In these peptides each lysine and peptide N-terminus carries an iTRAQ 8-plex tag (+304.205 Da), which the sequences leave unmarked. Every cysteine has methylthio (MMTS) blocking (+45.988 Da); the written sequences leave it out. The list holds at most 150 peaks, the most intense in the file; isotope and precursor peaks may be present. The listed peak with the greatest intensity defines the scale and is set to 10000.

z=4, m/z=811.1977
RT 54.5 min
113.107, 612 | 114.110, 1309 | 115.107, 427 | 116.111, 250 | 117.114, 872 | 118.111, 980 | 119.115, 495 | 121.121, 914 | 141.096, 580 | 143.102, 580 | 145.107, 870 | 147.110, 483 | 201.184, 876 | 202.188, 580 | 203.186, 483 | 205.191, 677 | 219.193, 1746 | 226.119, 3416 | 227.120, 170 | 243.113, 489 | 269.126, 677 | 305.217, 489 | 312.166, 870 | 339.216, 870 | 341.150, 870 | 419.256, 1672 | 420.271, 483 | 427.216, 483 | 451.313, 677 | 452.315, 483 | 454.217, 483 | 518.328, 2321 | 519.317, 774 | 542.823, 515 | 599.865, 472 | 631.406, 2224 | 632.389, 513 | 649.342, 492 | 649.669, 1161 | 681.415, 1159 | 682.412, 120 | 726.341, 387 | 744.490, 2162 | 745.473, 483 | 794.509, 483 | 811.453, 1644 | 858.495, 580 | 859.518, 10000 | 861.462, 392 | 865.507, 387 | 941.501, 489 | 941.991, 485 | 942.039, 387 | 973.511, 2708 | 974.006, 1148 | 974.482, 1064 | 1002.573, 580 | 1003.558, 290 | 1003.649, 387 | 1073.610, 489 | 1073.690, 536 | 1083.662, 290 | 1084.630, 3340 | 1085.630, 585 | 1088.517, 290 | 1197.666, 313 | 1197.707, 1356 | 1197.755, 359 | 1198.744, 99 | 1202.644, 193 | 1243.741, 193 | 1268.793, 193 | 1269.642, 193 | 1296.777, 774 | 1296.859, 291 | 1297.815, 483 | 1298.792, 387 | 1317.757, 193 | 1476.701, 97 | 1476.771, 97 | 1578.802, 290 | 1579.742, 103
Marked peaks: [(113.107, "reporter"), (114.110, "reporter"), (115.107, "reporter"), (116.111, "reporter"), (117.114, "reporter"), (118.111, "reporter"), (119.115, "reporter"), (121.121, "reporter"), (226.119, "PQ internal"), (269.126, "PGGG internal"), (419.256, "b(1)"), (451.313, "y(1)"), (518.328, "b(2)"), (631.406, "b(3)"), (649.342, "y(17)^3+"), (681.415, "y(3)"), (744.490, "b(4)"), (859.518, "b(5)"), (941.501, "y(17)-CH4SO^2+"), (973.511, "y(17)^2+"), (974.006, "y(17)^2+ iso1"), (1002.573, "y(6)"), (1073.610, "y(7)"), (1084.630, "b(7)"), (1085.630, "b(7) iso1"), (1197.707, "b(8)"), (1243.741, "y(9)"), (1268.793, "a(9)"), (1296.777, "b(9)")]
ID: NVLLDPQLVPGGGASEM(+15.99)AVAHALTEK
Confidence in the match: 0.95
Modified residues: oxidation on M17
Monoisotopic mass: 3240.7638 Da
Precursor mass error: -0.6 ppm
Explained intensity: 61%
Backbone bonds with an ion: 13 of 25
Protein match: T-complex protein 1 subunit gamma (CCT3, P49368)

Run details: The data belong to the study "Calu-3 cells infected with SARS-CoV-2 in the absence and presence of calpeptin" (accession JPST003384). The sample was sourced from Homo sapiens. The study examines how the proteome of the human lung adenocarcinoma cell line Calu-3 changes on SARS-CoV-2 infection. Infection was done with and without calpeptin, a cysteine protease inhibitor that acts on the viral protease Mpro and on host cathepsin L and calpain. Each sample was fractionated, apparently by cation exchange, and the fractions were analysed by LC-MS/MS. Conditions of this sample: strain: Calu-3; material: cells. Digestion: trypsin. For these measurements the instrument was TripleTOF 5600.